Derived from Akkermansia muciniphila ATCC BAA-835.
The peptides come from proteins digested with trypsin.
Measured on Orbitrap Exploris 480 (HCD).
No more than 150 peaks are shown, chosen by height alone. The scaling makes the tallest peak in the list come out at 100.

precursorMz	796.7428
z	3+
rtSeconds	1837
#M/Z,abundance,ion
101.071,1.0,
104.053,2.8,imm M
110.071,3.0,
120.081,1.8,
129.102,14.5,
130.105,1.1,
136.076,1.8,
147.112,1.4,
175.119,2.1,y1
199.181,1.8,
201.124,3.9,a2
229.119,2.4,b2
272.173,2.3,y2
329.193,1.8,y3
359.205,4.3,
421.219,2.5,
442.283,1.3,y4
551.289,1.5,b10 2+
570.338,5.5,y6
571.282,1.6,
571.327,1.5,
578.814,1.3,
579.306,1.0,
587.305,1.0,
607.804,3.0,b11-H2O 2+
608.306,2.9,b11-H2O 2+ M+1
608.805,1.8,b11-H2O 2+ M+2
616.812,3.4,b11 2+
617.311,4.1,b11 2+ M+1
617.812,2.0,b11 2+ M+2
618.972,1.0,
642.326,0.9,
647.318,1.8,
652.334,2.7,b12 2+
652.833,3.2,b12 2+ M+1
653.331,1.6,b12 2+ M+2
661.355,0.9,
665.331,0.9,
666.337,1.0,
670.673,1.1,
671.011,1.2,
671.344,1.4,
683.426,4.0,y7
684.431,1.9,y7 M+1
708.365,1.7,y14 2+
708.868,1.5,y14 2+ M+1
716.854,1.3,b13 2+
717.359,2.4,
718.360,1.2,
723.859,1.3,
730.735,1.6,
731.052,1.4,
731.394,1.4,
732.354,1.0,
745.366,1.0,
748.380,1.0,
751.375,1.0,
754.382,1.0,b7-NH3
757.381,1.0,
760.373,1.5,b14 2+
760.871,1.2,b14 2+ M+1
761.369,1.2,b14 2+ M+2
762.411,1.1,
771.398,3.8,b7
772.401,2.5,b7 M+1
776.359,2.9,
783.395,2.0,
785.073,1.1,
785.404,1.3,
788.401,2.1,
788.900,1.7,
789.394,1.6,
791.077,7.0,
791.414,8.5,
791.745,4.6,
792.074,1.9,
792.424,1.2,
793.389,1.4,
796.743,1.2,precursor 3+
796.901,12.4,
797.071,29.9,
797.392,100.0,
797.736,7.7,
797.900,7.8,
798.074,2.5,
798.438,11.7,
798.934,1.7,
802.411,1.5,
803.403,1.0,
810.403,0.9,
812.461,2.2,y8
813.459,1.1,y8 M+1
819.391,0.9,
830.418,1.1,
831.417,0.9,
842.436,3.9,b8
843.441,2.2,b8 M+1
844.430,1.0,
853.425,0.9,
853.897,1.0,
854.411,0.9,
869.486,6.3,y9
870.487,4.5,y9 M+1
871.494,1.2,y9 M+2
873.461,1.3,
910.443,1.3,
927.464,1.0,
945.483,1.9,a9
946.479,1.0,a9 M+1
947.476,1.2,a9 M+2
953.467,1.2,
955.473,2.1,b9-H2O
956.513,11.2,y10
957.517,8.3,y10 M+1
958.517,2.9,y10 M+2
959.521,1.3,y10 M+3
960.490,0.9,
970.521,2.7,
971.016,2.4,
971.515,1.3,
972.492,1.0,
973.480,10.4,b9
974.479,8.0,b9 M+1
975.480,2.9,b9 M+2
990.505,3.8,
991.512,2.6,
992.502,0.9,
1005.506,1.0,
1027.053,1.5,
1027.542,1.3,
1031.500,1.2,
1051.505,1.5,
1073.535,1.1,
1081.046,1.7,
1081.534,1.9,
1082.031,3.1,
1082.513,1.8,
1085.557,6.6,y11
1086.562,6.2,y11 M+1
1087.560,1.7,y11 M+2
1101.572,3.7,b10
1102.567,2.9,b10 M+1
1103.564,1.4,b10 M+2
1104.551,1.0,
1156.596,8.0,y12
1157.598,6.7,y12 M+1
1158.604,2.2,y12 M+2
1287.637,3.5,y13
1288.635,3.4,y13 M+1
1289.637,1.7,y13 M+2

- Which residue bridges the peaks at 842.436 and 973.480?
  A gap of 131.044 fits methionine (M), residue mass 131.040.

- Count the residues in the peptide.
  Number of residues: 23.

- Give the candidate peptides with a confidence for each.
  EVISRADAMKMAESGELGALGPR
Posterior probability: 0.99

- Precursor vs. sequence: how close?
  Calculation gives m/z 796.7385, hence an error of +5.4 ppm.

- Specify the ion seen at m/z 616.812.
  Identity of m/z 616.812: b11 2+ - the first 11 residues (EVISRADAMKM), charge 2+.

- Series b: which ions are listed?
  b2, b7, b8, b9, b10, b11, b12, b13 and b14.